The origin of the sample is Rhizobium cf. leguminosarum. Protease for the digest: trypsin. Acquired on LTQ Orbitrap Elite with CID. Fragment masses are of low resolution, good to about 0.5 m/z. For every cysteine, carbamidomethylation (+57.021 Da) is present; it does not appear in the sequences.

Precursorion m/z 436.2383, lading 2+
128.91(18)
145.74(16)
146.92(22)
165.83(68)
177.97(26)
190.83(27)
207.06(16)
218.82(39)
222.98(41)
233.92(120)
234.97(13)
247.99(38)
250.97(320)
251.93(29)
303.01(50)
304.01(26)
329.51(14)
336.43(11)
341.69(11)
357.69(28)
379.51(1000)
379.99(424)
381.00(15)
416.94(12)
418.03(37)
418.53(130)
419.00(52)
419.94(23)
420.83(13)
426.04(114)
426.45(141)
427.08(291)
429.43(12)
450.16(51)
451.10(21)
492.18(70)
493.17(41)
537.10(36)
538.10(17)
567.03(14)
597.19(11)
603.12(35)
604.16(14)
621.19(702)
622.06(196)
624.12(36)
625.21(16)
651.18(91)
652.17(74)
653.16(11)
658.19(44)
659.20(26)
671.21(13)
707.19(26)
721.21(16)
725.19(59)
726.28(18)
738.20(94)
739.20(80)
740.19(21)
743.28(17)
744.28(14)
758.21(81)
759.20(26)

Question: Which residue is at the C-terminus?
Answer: The residue is lysine (K).

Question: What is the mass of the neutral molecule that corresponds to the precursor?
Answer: The neutral mass is 870.462 Da, from (m/z − 1.00728) × 2.

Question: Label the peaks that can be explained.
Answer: 146.92 (y1), 222.98 (a2), 247.99 (y2), 250.97 (b2), 379.51 (y6 2+), 379.99 (b3), 381.00 (b3 isotope), 427.08 (precursor-H2O 2+), 492.18 (y4), 493.17 (b4), 603.12 (y5-H2O), 621.19 (y5), 622.06 (y5 isotope), 624.12 (b5), 625.21 (b5 isotope), 707.19 (b6-H2O), 725.19 (b6), 726.28 (b6 isotope), 758.21 (y6), 759.20 (y6 isotope)

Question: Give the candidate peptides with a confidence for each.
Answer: IHELMTK [0.99]

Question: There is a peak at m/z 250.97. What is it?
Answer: The identity of the m/z 250.97 peak is b2: the first 2 residues (IH), charge 1+.

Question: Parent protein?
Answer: Inosine-5'-monophosphate dehydrogenase (guaB, A0A154IG25, Rhizobium leguminosarum), residues 154 to 160 (not unique: other genes encoding it, 1).

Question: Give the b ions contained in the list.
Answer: b2, b3, b4, b5 and b6.

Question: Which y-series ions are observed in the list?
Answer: y1, y2, y4, y5 and y6.